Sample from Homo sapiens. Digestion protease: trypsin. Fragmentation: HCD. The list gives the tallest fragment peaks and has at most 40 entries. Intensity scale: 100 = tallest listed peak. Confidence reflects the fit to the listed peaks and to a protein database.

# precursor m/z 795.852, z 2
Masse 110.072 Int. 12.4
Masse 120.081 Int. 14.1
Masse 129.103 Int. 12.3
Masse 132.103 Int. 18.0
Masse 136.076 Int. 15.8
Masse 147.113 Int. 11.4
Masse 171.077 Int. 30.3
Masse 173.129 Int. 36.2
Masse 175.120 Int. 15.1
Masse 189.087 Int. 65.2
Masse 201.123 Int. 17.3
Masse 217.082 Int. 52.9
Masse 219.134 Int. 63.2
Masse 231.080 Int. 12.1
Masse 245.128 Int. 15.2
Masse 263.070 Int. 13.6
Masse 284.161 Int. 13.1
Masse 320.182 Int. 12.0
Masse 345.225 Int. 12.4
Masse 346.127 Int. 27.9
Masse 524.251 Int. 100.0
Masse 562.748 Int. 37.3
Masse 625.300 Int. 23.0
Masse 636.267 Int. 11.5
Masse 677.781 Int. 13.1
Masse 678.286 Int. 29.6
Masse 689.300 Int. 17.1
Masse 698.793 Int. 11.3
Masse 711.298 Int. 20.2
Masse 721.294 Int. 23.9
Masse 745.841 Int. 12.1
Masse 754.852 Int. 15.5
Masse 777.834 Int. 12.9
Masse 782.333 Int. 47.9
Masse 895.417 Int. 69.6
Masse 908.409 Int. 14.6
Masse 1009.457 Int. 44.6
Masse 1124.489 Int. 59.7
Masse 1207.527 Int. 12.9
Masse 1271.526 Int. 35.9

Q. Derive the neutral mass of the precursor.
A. (m/z − 1.00728) × 2 = 1589.689 Da.

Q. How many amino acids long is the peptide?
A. It contains 14 residues.

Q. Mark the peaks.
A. {"y1 +I": 132.103, "y2 +S": 219.134, "y3 +T": 320.182, "b2 +SE": 217.082, "b3 +E": 346.127, "b6 +LDH": 711.298, "b7 +A": 782.333, "b8 +L": 895.417, "b9 +N": 1009.457, "b10 +D": 1124.489, "b10^2": 562.748, "b11 +M[Oxidation]": 1271.526, "b11^2": 636.267, "y2-H2O": 201.123, "y6-H2O": 678.286, "b11-CH4SO": 1207.527, "b12-H2O^2": 677.781, "b13-H2O^2": 721.294, "a2": 189.087, "DM[Oxidation] internal": 263.070, "imm H": 110.072}

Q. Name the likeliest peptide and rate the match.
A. SEELDHALNDM[Oxidation]TSI
Conf.: very high
Could also be: nothing close

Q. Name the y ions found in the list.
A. y1, y2 and y3.

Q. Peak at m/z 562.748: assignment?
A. m/z 562.748 is due to b10^2, that is, the first 10 residues (SEELDHALND), charge 2+.